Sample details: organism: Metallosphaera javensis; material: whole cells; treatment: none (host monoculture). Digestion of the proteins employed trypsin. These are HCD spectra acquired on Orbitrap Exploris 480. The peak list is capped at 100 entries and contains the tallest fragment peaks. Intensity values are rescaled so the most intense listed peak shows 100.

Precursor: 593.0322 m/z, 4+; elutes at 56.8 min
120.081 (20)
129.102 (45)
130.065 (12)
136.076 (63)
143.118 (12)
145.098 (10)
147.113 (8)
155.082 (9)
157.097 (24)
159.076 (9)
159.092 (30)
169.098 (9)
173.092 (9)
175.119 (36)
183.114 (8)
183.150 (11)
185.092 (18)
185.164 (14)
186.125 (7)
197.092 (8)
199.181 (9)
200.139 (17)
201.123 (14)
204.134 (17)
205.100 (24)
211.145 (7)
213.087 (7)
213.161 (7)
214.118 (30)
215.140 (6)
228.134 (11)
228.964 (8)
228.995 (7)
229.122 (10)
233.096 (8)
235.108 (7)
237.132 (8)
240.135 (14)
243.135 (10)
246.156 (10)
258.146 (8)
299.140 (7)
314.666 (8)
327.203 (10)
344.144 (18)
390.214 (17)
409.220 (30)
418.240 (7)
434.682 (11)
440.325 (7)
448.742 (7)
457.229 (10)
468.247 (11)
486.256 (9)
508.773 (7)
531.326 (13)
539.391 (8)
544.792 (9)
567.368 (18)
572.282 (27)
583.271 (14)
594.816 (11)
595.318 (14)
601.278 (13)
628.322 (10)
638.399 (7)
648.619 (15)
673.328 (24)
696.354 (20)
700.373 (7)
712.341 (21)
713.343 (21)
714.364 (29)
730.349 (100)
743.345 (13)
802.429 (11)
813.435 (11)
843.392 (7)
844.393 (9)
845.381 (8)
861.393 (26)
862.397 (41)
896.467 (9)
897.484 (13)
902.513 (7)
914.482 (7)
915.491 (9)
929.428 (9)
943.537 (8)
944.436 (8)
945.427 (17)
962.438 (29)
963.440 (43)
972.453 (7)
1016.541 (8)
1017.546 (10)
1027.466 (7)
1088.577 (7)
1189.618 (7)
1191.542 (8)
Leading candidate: no confident match